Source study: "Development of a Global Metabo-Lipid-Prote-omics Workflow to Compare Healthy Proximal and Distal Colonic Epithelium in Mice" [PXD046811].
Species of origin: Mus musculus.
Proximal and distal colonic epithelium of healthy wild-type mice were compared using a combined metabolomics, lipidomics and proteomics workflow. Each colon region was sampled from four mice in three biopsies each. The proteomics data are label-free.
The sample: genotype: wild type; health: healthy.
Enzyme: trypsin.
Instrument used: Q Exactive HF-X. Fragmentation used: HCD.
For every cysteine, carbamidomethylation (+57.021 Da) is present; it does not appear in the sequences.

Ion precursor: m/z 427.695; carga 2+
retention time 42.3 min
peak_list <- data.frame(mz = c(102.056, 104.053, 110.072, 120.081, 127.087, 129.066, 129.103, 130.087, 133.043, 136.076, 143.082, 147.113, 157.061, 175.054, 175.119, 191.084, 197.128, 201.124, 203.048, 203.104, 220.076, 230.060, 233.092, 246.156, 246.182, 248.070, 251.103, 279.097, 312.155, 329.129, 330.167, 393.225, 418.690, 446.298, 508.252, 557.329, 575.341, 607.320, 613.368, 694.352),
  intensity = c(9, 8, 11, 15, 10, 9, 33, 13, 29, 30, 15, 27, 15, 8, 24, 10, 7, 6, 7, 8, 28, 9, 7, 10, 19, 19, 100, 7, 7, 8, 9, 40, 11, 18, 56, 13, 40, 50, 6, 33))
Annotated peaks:
m/z 175.119: y1
m/z 246.156: y2
m/z 393.225: y3
m/z 508.252: y4
m/z 607.320: y5
m/z 694.352: y6
m/z 248.070: b2
m/z 230.060: b2-H2O
m/z 329.129: b3-H2O
m/z 133.043: a1
m/z 220.076: a2
m/z 418.690: p-H2O++
m/z 120.081: Imm-F
Candidate: CSVDFAR
Certainty: 99%
Modified residues: only the fixed ones; Calculated mass: 853.3752 Da; Cleavages seen: 6 of 6; Protein: Leukotriene A-4 hydrolase (Lta4h, P24527); Neutral mass: 853.375 Da; Order not fixed by the main ion series: none